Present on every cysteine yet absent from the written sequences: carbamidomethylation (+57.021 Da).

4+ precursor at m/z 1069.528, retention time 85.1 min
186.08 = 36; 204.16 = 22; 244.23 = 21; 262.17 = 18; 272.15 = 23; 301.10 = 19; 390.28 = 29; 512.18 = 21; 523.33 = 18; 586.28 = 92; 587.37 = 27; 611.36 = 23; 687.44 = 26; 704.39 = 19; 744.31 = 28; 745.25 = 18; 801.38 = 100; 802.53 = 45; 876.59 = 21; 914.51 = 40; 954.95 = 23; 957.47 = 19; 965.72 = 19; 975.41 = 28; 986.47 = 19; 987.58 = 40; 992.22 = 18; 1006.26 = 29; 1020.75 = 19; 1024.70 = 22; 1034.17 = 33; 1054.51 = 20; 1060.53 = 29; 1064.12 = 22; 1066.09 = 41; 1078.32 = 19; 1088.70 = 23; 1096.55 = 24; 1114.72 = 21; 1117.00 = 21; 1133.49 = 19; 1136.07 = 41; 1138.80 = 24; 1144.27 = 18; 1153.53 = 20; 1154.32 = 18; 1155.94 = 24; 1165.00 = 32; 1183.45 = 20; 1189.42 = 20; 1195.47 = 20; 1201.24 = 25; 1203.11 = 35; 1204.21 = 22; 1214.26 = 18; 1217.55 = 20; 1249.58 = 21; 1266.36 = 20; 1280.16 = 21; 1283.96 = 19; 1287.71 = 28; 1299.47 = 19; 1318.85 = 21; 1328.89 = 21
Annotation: 262.17 is y2, 390.28 is y3, 586.28 is y5, 687.44 is y6, 744.31 is y7, 801.38 is y8, 914.51 is y9, 186.08 is b2, 704.39 is b6, 1189.42 is b10, 244.23 is y2-H2O, 1034.17 is y20-H2O(2+), 523.33 is b5-H2O, 986.47 is b8-H2O, 1287.71 is y12 or b24(2+), 587.37 is y5 iso1, 802.53 is y8 iso1
Top hit: QGQ(deam)IIYNWQGAQSTQDEVAASAILTAQLDEELGGTPVQSR picked at isotope +1, moderate; else QGQIIYNWQGAQSTQDEVAASAILTAQ(deam)LDEELGGTPVQSR picked at isotope +1, very low
Protein match: Gelsolin (GSN, P06396) | Organism: Homo sapiens | Measured neutral mass: 4274.083 Da (M+1 peak)

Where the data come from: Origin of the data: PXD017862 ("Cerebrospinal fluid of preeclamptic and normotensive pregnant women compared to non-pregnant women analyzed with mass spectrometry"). The sample analysed here came from Homo sapiens. Proteins were cut into peptides with trypsin. The spectra come from Orbitrap Fusion Lumos, and fragmentation was by HCD. MS2 resolution: low (0.5 m/z tolerance).